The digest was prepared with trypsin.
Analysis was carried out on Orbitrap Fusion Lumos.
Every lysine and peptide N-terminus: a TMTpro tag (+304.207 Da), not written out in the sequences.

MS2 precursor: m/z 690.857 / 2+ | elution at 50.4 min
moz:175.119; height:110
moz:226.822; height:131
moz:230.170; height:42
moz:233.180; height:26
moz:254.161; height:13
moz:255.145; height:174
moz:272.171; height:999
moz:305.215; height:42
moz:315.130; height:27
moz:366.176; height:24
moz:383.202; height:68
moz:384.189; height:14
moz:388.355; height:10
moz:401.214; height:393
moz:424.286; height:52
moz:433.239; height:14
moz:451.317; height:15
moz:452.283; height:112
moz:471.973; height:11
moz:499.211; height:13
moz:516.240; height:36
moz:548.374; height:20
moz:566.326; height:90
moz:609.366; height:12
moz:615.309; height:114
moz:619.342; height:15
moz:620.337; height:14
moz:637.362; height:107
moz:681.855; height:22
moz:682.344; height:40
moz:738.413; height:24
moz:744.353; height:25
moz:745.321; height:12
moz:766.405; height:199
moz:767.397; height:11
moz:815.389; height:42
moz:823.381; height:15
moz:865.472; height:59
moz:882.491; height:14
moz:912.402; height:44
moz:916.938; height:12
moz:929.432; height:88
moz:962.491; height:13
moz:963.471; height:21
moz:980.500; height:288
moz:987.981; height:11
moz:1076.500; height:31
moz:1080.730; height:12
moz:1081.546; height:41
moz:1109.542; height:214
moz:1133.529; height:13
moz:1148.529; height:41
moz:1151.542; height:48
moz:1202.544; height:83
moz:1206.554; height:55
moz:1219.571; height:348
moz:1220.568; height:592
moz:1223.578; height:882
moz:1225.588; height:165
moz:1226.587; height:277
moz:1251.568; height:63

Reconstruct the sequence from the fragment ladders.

A neutral mass of 1379.699 Da follows from the precursor at m/z 690.857 with charge 2+.

y ladder, read from the C-terminal end, beginning with water plus a proton (19.018):
y1 175.119: +156.101 = R
y2 272.171: +97.052 = P
y3 401.214: +129.043 = E
y4 516.240: +115.026 = D
y5 615.309: +99.069 = V
y6 744.353: +129.044 = E
y7 815.389: +71.036 = A
y8 929.432: +114.043 = N
Spacing between the final y ion and MH+: 451.27 = F with the terminal +304.21

b ions: N-terminus first, starting mass one proton (1.007):
b1 452.283: +451.276 = F with the terminal +304.21
b2 566.326: +114.043 = N
b3 637.362: +71.036 = A
b4 766.405: +129.043 = E
b5 865.472: +99.067 = V
b6 980.500: +115.028 = D
b7 1109.542: +129.042 = E
From the end of the b ladder to the whole peptide (MH+, less water): 253.15 = a gap that fits P + R (order open)

Match: FNAEVDEPR, calculated mass 1379.701 Da.

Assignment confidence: near certain
What each peak is: 175.119 y1+, 254.161 y2-H2O+, 255.145 y2-NH3+, 272.171 y2+, 305.215 whole tag, 315.130 NAE internal, 383.202 y3-H2O+, 384.189 y3-NH3+, 401.214 y3+, 424.286 a1+, 452.283 b1+, 499.211 y4-NH3+, 516.240 y4+, 566.326 b2+, 609.366 a3+, 615.309 y5+, 620.337 b3-NH3+, 637.362 b3+, 681.855 prec-H2O++, 682.344 prec-NH3++, 738.413 a4+, 744.353 y6+, 766.405 b4+, 815.389 y7+, 865.472 b5+, 912.402 y8-NH3+, 929.432 y8+, 962.491 b6-H2O+, 963.471 b6-NH3+, 980.500 b6+, 1081.546 a7+, 1109.542 b7+